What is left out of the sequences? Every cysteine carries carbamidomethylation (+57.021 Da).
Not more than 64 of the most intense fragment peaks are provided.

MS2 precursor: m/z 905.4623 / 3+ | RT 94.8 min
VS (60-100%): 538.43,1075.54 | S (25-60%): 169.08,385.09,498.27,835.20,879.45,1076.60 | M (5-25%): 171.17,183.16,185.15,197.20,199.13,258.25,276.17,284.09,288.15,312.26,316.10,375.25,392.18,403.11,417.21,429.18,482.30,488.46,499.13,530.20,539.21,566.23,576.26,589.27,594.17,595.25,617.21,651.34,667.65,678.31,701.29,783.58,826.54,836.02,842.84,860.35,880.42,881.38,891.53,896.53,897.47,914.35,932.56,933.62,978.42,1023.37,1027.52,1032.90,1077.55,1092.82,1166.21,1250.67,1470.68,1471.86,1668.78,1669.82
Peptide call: unknown
Neutral mass: 2713.365 Da

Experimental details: Origin (species): Homo sapiens. Label-free proteomic profiling of healthy human skeletal muscle biopsies from two groups, to describe molecular differences in muscle under physiological conditions. The proteomes of the two groups were compared as part of a combined morphological, transcriptomic and proteomic study. Sample details: material: skeletal muscle biopsy; clinical group: healthy (no neuromuscular disorder); extract: whole tissue protein lysate, tryptic digest. Peptides were produced with trypsin as the protease. Data were collected with HCD fragmentation on Orbitrap Fusion Lumos. Fragment m/z values are accurate only to about 0.5.